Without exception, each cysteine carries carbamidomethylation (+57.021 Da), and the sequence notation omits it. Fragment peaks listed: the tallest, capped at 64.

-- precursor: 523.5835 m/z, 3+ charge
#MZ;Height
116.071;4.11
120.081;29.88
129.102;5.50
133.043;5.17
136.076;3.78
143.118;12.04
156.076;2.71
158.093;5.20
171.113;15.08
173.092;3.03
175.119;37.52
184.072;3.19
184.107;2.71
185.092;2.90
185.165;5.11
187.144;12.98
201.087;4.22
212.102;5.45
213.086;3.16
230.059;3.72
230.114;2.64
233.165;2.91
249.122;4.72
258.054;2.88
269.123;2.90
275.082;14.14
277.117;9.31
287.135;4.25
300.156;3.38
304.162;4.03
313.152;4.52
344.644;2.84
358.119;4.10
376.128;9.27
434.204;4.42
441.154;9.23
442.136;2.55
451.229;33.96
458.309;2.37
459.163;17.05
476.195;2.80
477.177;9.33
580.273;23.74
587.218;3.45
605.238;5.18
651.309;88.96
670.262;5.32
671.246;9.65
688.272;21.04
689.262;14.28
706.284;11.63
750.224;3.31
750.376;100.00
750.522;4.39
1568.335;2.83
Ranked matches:
1) CNTTQTIVAEFER [99%]
Mods: only the fixed ones | Calculated monoisotopic mass: 1567.7301 Da | Mass error: -0.9 ppm | Explained intensity: 83% | Bonds covered: 11 of 12 | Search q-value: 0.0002 | Protein match: Multiprotein-bridging factor 1 (BJF96_g9298, A0A2J8BRL2)
Fragment assignments: immonium F (120.081), a1+ (133.043), internal-VA-CO (143.118), y1-NH3+ (158.093), internal-VA (171.113), internal-AE-CO (173.092), y1+ (175.119), internal-AE (201.087), internal-TQ-H2O (212.102), internal-TQ (230.114), internal-EF-CO (249.122), b2-NH3+ (258.054), b2+ (275.082), internal-EF (277.117), y2-NH3+ (287.135), internal-VAE (300.156), y2+ (304.162), b3-H2O+ (358.119), b3+ (376.128), y3-NH3+ (434.204), y3+ (451.229), b4-H2O+ (459.163), b4+ (477.177), y4+ (580.273), b5-H2O+ (587.218), b5+ (605.238), y5+ (651.309), b6-H2O+ (688.272), b6-NH3+ (689.262), b6+ (706.284), y6+ (750.376)

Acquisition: The sample was taken from Verticillium dahliae JR2. Sample details: strain: JR2; material: mycelium; medium: potato dextrose medium; time: 5 days growth; extract: GFP-Trap pull-down eluate. The protease here was trypsin. Instrument for these spectra: Q Exactive HF. Fragment peaks have been charge-reduced to 1+ wherever their charge could be determined.